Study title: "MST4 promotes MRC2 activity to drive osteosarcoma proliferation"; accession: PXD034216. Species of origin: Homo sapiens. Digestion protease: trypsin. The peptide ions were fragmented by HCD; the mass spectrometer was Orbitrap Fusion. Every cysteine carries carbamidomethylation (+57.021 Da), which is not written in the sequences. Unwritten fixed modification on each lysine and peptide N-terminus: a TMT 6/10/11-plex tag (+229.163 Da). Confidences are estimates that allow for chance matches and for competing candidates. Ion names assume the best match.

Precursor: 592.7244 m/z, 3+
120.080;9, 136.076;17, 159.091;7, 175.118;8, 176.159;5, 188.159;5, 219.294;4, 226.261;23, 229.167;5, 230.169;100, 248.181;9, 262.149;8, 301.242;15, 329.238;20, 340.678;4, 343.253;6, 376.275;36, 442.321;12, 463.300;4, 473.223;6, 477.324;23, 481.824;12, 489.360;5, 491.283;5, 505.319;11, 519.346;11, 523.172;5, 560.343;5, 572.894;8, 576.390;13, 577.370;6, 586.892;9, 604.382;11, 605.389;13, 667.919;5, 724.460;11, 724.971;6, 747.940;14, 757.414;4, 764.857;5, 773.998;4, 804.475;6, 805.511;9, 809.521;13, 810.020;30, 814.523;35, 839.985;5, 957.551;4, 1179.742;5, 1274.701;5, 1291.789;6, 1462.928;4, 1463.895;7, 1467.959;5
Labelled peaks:
y1+: 376.275
y2+: 505.319
y3+: 604.382
y5+: 814.523
y7++: 667.919
y8++: 724.460
b1+: 329.238
b2+: 442.321
b3+: 605.389
b4++: 481.824
b6++: 586.892
a1+: 301.242
Imm-Y: 136.076
cleaved tag: 230.169
Likeliest peptide: VIYKPIVEK
Confidence in the match: near certain, 99%
Lower-ranked matches: none
Chemical formula: C77[13C]12H149N14[15N]3O19
Share of listed intensity explained: 49%
Observed mass: 1775.151 Da
Order not shown by the fragments: P5-I6